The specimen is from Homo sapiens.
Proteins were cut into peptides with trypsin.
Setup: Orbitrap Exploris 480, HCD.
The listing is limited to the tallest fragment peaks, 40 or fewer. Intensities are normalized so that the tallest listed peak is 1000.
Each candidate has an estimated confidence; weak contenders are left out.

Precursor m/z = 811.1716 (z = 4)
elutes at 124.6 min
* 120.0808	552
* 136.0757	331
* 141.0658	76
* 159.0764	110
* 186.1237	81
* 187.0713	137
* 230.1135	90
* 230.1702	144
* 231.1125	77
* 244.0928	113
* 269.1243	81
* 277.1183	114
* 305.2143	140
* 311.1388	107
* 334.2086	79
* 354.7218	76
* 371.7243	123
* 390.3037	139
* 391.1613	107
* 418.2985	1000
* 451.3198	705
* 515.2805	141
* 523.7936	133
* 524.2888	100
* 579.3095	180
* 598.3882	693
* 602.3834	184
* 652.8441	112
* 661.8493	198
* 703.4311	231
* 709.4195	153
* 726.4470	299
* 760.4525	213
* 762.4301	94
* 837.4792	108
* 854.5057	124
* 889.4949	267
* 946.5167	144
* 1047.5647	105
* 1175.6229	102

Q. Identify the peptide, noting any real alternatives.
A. (tmtpro)-LPSTGEGTQFYLFENVDNAQQFK(tmtpro), very strong, 99%

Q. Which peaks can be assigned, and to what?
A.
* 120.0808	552 Imm-F
* 136.0757	331 Imm-Y
* 141.0658	76 int TG-H2O
* 159.0764	110 int TG
* 186.1237	81 unassigned
* 187.0713	137 int GE
* 230.1135	90 int TQ
* 230.1702	144 unassigned
* 231.1125	77 unassigned
* 244.0928	113 int EN
* 269.1243	81 unassigned
* 277.1183	114 int FE
* 305.2143	140 tag ion
* 311.1388	107 int FY
* 334.2086	79 unassigned
* 354.7218	76 unassigned
* 371.7243	123 unassigned
* 390.3037	139 a1
* 391.1613	107 int FEN
* 418.2985	1000 b1
* 451.3198	705 y1
* 515.2805	141 unassigned
* 523.7936	133 unassigned
* 524.2888	100 unassigned
* 579.3095	180 unassigned
* 598.3882	693 y2
* 602.3834	184 b3
* 652.8441	112 unassigned
* 661.8493	198 unassigned
* 703.4311	231 b4
* 709.4195	153 y3-NH3
* 726.4470	299 y3
* 760.4525	213 b5
* 762.4301	94 unassigned
* 837.4792	108 y4-NH3
* 854.5057	124 y4
* 889.4949	267 b6
* 946.5167	144 b7
* 1047.5647	105 b8
* 1175.6229	102 b9

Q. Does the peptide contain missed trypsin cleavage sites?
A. None.

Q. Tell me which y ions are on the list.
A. y1, y2, y3 and y4.

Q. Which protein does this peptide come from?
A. Heme oxygenase 2 (HMOX2, P30519), residues 177 to 199.

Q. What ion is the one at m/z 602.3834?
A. The identity of the m/z 602.3834 peak is b3: the first 3 residues (LPS), charge 1+.